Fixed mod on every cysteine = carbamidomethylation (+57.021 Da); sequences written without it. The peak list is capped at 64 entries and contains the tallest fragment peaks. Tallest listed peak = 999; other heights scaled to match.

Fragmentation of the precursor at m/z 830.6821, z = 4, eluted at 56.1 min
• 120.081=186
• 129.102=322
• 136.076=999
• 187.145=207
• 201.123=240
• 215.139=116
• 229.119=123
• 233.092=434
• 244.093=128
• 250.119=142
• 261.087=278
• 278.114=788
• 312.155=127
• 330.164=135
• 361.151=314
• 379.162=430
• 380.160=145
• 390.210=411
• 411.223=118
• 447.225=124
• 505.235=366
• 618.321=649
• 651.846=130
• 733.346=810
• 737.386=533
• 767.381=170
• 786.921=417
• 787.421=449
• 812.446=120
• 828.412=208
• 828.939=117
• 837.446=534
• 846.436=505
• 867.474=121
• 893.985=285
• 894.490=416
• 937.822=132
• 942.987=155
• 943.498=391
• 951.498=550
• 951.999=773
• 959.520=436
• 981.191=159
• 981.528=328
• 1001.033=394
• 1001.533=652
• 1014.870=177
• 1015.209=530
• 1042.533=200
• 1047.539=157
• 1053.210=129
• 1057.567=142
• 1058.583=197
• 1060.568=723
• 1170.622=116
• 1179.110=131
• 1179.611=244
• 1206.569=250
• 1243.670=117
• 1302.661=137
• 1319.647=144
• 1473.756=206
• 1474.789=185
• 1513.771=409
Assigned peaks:
mz,ion
390.210,y3
505.235,y4
618.321,y5
733.346,y6
846.436,y7
959.520,y8
1060.568,y9
651.846,y11(2+)
1473.756,y13
737.386,y13(2+)
786.921,y14(2+)
837.446,y15(2+)
893.985,y16(2+)
951.498,y17(2+)
1001.033,y18(2+)
1057.567,y19(2+)
1179.110,y21(2+)
943.498,y25(3+)
981.191,y26(3+)
1014.870,y27(3+)
278.114,b2
379.162,b3
1206.569,b10
1319.647,b11
767.381,b13(2+)
828.412,y7-H2O
828.939,y15-NH3(2+)
942.987,y17-NH3(2+)
1170.622,y21-NH3(2+)
261.087,b2-NH3
361.151,b3-H2O
1513.771,b27-H2O(2+)
250.119,a2
187.145,TI-CO internal
201.123,TV internal
215.139,TI internal
229.119,ID internal
244.093,DQ internal
312.155,TID-H2O internal
330.164,TID internal
136.076,Y immonium
787.421,y14(2+) 13C
894.490,y16(2+) 13C
951.999,y17(2+) 13C
981.528,y26(3+) 13C
1001.533,y18(2+) 13C
1015.209,y27(3+) 13C
1179.611,y21(2+) 13C
Suggested sequence: YNTIDDLKDQIVDLTVGNNKTLLDIDNTR
How sure: firm, 99%
Precursor error: +1.5 ppm; Intensity explained: 86%; Bond coverage: 19 of 28; Order not shown by the fragments: Y1-N2, D5-K8, D9-Q10, G17-N18, N19-K20, N27-R29

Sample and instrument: Organism of origin: Homo sapiens. Fragmentation: HCD.